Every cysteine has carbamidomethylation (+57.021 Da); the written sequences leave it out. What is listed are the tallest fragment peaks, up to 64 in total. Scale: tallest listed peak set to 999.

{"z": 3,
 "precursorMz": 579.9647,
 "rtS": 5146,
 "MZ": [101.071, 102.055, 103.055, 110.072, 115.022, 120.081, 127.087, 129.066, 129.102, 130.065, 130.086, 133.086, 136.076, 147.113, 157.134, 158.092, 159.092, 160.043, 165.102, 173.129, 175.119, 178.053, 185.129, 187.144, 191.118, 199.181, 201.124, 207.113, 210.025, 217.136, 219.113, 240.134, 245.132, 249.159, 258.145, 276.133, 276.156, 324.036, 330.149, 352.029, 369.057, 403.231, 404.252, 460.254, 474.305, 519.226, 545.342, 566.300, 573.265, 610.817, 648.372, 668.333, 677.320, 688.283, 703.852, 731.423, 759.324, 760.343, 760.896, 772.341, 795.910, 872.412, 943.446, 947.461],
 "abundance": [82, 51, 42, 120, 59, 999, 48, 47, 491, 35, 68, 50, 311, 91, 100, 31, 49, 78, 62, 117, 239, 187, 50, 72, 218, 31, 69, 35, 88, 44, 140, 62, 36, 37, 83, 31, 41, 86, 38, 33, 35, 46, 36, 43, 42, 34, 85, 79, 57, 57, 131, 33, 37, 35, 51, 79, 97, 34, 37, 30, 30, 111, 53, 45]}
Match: FAIADATREDPFKEK [firm]
Modified residues: none
Molecular formula: C78H120N20O25
Precursor mass error: -0.6 ppm
Explained intensity: 44%
Backbone bonds with an ion: 9 of 14
Taxon: Homo sapiens
Precursor neutral mass: 1736.872 Da
Peak annotations: {"y1": 147.113, "y2": 276.156, "y3": 404.252, "y5": 648.372, "y10++": 610.817, "y11++": 668.333, "y12++": 703.852, "y14++": 795.910, "b2": 219.113, "b4": 403.231, "y1-H2O": 129.102, "y1-NH3": 130.086, "y2-H2O": 258.145, "a2": 191.118, "E immonium": 102.055, "F immonium": 120.081}

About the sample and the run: Organism(s): Homo sapiens. Sample details: material: peripheral blood mononuclear cells; treatment: inflammatory stimulation plus dexamethasone; extract: cytoplasmic proteins. Digestion enzyme: trypsin. The data were collected using HCD fragmentation.